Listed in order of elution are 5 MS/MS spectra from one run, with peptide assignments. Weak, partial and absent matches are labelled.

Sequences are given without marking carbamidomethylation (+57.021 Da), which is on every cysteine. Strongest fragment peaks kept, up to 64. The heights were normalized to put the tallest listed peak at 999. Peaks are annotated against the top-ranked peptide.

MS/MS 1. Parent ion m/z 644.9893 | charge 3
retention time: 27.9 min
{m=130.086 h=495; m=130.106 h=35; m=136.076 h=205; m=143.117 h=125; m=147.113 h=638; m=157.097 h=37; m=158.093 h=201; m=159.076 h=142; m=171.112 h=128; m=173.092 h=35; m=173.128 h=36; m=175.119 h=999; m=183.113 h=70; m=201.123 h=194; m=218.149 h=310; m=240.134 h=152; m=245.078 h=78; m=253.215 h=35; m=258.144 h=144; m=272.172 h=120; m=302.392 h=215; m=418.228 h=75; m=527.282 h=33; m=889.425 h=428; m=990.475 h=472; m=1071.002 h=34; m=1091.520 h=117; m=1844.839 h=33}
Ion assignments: 147.113: y1, 218.149: y2, 418.228: y4, 889.425: y8, 990.475: y9, 1091.520: y10, 130.086: y1-NH3, 201.123: y2-NH3, 159.076: a2, 157.097: internal-VG, 240.134: internal-GVT-H2O, 245.078: internal-DQ(+0.98), 258.144: internal-GVT
Top hit: EGKQVGSGVTTDQ(+0.98)VQAEAK
Confidence in the match: tentative
Competing matches: EGKQVGSGVTTDQVQ(+0.98)AEAK - tentative
The peaks do not settle the modification site.
Observed mass: 1931.946 Da

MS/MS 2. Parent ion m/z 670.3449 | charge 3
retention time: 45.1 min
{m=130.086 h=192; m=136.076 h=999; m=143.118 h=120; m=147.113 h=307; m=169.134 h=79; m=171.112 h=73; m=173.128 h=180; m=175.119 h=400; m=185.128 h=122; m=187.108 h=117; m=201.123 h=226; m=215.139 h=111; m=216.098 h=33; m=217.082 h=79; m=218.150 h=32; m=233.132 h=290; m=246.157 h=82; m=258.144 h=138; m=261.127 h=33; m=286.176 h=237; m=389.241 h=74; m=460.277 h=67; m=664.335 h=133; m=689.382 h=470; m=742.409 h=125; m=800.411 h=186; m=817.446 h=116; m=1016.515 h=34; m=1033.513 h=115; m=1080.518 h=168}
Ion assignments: 147.113: y1, 389.241: y3, 460.277: y4, 689.382: y7, 817.446: y8, 1033.513: y10, 201.123: b2, 742.409: b7, 130.086: y1-NH3, 258.144: y2-H2O, 800.411: y8-NH3, 173.128: a2, 664.335: parent-H2O+++, 143.118: internal-GL-CO, 171.112: internal-GL, 185.128: internal-AL, 216.098: internal-SQ, 217.082: internal-SQ(+0.98), 136.076: Imm-Y
Top hit: ISQKGLDYASQ(+0.98)QGTAALQ(+0.98)K
Confidence in the match: leaning
Observed mass: 2008.013 Da

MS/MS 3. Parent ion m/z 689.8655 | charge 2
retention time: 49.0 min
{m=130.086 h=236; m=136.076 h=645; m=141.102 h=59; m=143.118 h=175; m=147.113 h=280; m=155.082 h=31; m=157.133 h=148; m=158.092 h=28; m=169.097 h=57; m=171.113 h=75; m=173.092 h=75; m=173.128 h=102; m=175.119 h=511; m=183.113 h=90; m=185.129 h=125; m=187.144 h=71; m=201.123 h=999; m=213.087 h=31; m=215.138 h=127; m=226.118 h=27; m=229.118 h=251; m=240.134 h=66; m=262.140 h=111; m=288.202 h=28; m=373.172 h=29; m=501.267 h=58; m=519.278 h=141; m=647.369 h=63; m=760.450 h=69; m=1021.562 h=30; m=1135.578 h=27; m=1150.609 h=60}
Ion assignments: 147.113: y1, 262.140: y2, 519.278: y4, 647.369: y5, 760.450: y6, 1021.562: y8, 1150.609: y9, 229.118: b2, 130.086: y1-NH3, 373.172: y3-H2O, 501.267: y4-H2O, 201.123: a2
Top hit: DLQ(+0.98)NFLKKEN(+0.98)K
Confidence in the match: fairly confident
Elemental formula: C61H99N15O21
Theoretical neutral mass: 1377.7140 Da
Precursor mass error: +1.8 ppm
Matched intensity: 48%
Source protein: Protein S100-A9 (S100A9, P06702)
Observed mass: 1377.716 Da

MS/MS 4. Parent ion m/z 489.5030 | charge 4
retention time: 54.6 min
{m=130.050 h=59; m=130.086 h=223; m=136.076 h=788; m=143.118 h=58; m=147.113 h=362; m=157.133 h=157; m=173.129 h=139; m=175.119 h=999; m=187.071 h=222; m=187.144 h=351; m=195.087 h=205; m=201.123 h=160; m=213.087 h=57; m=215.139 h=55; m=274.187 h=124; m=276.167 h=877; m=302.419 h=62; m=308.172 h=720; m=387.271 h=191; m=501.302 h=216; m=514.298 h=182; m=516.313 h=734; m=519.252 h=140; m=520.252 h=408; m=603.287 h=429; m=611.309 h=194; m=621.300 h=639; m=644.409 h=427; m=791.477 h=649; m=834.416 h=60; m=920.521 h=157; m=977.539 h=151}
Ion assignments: 175.119: y1, 274.187: y2, 387.271: y3, 516.313: y4, 644.409: y5, 791.477: y6, 920.521: y7, 977.539: y8, 611.309: y10++, 308.172: b3, 520.252: b5, 621.300: b6, 603.287: b6-H2O, 143.118: a2, 187.071: internal-Q(+0.98)G, 187.144: internal-TL-CO, 195.087: internal-GH, 213.087: internal-PD, 215.139: internal-TL
Top hit: LGHPDTLN(+0.98)Q(+0.98)GEFKELVR
Confidence in the match: fairly confident
Elemental formula: C86H135N23O29
Theoretical neutral mass: 1953.9796 Da
Precursor mass error: +1.7 ppm
Matched intensity: 66%
Source protein: Protein S100-A9 (S100A9, P06702)
Observed mass: 1953.983 Da

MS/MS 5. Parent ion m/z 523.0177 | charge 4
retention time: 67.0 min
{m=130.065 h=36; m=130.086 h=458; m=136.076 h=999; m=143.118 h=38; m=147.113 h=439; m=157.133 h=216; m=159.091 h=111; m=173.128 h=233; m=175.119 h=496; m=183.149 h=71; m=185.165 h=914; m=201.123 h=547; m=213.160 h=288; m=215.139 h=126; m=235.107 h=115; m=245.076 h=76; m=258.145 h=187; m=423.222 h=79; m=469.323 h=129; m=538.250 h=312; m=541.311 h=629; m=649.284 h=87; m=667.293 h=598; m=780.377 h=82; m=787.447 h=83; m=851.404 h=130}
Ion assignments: 147.113: y1, 423.222: y3, 538.250: y4, 667.293: y5, 780.377: y6, 213.160: b2, 541.311: b5, 130.086: y1-NH3, 258.145: y2-H2O, 649.284: y5-H2O, 185.165: a2, 245.076: internal-ED
Top hit: LVGRDPKN(+0.98)N(+0.98)LEALEDFEK
Confidence in the match: leaning
Competing matches: LVGRDPKNN(+0.98)LEALEDFEK as its M+1 isotope - doubtful; LVGRDPKN(+0.98)NLEALEDFEK as its M+1 isotope - doubtful
The 1 Da shift has two readings: isotope or deamidation.
Observed mass: 2088.042 Da

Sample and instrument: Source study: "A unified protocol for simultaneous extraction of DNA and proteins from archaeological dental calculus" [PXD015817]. Taxon: Homo sapiens. Experimental condition: material: archaeological dental calculus. Digest: trypsin. What were the spectra measured on? Q Exactive.